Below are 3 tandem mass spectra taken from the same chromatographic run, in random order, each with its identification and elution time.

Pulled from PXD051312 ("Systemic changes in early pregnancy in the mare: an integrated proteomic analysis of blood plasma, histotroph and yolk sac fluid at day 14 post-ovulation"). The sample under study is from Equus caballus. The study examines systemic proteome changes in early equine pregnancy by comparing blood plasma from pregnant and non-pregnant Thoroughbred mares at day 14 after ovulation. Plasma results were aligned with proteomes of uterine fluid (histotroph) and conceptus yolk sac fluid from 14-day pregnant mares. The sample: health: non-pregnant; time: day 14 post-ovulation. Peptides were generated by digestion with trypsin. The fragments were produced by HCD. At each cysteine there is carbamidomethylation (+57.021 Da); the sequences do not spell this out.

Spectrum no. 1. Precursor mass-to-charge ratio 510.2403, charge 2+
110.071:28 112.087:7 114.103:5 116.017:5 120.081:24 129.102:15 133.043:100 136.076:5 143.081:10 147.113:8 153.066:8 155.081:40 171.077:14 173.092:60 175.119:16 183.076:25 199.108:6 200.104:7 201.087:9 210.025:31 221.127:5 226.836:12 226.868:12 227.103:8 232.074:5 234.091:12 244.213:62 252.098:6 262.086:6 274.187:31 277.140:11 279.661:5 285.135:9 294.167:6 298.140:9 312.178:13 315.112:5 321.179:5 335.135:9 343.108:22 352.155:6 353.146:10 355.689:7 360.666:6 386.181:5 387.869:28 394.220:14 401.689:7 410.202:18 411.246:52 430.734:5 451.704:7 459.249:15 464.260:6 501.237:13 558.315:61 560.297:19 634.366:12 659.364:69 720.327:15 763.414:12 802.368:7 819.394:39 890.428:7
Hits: {"EACTFHRV": "99%"}
Explained peaks:
| m/z | ion |
|---|---|
| 110.07 | imm(H) |
| 112.09 | imm(R-NH3) |
| 120.08 | imm(F) |
| 133.04 | imm(C(cam)) |
| 173.09 | a2 |
| 183.08 | b2-H2O |
| 201.09 | b2 |
| 232.07 | int(AC) |
| 234.09 | int(CT-CO) |
| 262.09 | int(CT) |
| 274.19 | y2 |
| 279.66 | y4(2+) |
| 285.14 | int(FH) |
| 294.17 | int(HR) |
| 321.18 | y5-H2O(2+) |
| 343.11 | b3-H2O |
| 386.18 | int(TFH) |
| 394.22 | y3-NH3 |
| 401.69 | y6-NH3(2+) |
| 410.20 | y6(2+) |
| 411.25 | y3 |
| 451.70 | b7(2+) |
| 501.24 | parent-H2O(2+) |
| 558.32 | y4 |
| 659.36 | y5 |
| 802.37 | y6-NH3 |
| 819.39 | y6 |
| 890.43 | y7 |
tR = 35.4 min

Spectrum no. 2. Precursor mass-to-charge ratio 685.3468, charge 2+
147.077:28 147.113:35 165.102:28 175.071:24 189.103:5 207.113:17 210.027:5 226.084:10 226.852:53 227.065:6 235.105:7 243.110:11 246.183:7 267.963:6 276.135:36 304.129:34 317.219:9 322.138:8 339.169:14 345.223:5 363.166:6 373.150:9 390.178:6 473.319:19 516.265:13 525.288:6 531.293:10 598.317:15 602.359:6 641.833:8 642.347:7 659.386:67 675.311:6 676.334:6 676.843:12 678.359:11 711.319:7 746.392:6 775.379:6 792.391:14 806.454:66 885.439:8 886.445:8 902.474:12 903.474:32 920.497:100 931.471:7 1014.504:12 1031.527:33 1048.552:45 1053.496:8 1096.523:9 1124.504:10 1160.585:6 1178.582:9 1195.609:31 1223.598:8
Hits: {"SSFQNFGERAVK": "99%"}
Explained peaks:
| m/z | ion |
|---|---|
| 147.08 | a2 |
| 147.11 | y1 |
| 175.07 | b2 |
| 243.11 | int(QN) |
| 246.18 | y2 |
| 276.14 | int(FQ) |
| 304.13 | b3-H2O |
| 317.22 | y3 |
| 322.14 | b3 |
| 363.17 | int(SFQ) |
| 390.18 | int(FQN) |
| 473.32 | y4 |
| 516.27 | y9-NH3(2+) |
| 598.32 | y10(2+) |
| 602.36 | y5 |
| 641.83 | y11(2+) |
| 642.35 | y6-NH3 |
| 659.39 | y6 |
| 676.33 | parent-H2O(2+) |
| 676.84 | parent-NH3(2+) |
| 711.32 | b6 |
| 806.45 | y7 |
| 902.47 | y8-H2O |
| 903.47 | y8-NH3 |
| 920.50 | y8 |
| 1031.53 | y9-NH3 |
| 1048.55 | y9 |
| 1096.52 | a10 |
| 1124.50 | b10 |
| 1178.58 | y10-NH3 |
| 1195.61 | y10 |
| 1223.60 | b11 |
tR = 31.7 min

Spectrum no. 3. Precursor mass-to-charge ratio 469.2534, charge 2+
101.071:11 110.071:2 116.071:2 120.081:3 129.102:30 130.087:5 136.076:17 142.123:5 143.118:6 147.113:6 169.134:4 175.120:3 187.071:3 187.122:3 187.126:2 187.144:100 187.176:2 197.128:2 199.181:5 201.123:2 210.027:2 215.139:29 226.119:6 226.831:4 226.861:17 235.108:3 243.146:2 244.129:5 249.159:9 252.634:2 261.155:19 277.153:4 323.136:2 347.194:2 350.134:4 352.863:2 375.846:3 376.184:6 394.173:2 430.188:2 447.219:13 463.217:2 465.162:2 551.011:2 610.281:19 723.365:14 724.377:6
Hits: {"TLIYAN(+0.98)NK": "98%"}
Explained peaks:
| m/z | ion |
|---|---|
| 129.10 | y1-H2O |
| 130.09 | y1-NH3 |
| 136.08 | imm(Y) |
| 147.11 | y1 |
| 187.07 | int(AN(+0.98)) |
| 187.14 | a2 |
| 197.13 | b2-H2O |
| 215.14 | b2 |
| 235.11 | int(YA) |
| 243.15 | y2-H2O |
| 244.13 | y2-NH3 |
| 249.16 | int(IY-CO) |
| 261.16 | y2 |
| 277.15 | int(IY) |
| 350.13 | int(YAN(+0.98)) |
| 376.18 | y3 |
| 430.19 | y4-NH3 |
| 447.22 | y4 |
| 463.22 | int(IYAN(+0.98)) |
| 610.28 | y5 |
| 723.37 | y6 |
tR = 27.6 min